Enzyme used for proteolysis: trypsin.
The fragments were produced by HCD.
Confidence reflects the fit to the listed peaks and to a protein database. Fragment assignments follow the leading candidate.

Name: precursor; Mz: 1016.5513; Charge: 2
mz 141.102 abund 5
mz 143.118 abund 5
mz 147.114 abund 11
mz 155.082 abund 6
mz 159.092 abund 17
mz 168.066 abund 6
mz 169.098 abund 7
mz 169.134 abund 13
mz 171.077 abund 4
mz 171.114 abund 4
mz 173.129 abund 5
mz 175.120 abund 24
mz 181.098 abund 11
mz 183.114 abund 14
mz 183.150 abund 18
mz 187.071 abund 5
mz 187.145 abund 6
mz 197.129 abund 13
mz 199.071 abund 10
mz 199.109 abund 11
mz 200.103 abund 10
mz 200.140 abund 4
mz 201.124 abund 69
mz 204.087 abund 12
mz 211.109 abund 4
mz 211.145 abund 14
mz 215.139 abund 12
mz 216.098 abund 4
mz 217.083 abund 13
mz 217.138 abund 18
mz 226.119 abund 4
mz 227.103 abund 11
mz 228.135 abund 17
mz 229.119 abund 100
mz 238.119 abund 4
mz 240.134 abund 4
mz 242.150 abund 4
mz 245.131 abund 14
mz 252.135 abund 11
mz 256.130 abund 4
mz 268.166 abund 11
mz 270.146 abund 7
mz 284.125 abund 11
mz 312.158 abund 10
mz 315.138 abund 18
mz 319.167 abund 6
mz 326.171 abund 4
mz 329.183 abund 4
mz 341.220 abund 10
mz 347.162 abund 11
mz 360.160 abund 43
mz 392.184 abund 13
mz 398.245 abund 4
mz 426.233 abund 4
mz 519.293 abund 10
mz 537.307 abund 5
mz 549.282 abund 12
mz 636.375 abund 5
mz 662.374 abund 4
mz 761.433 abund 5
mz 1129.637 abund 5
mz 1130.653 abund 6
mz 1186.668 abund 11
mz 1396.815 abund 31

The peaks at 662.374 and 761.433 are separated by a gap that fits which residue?
Difference 99.059, in line with valine (V) (residue mass 99.068).

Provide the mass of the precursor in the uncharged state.
The neutral mass is 2031.088 Da, from (m/z − 1.00728) × 2.

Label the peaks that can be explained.
y1 175.120, y4 549.282, y5 662.374, y6 761.433, y10 1129.637, y11 1186.668, y13 1396.815, b2 229.119, b3 360.160, b2-H2O 211.109, a2 201.124, internal-LG-CO 143.118, internal-GP 155.082, internal-LG 171.114, internal-PT-H2O 181.098, internal-PL-CO 183.150, internal-PT 199.109, internal-PL 211.145, internal-LM-CO 217.138, internal-GPT-H2O 238.119, internal-LM 245.131, internal-PTA-H2O 252.135, internal-GPT 256.130, internal-PLG 268.166, internal-PTA 270.146, internal-PLGPTA 537.307, imm. W 159.092

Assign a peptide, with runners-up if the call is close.
DLMLYPLGPTAVVLSWTR (confidence 0.99)

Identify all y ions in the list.
y1, y4, y5, y6, y10, y11 and y13.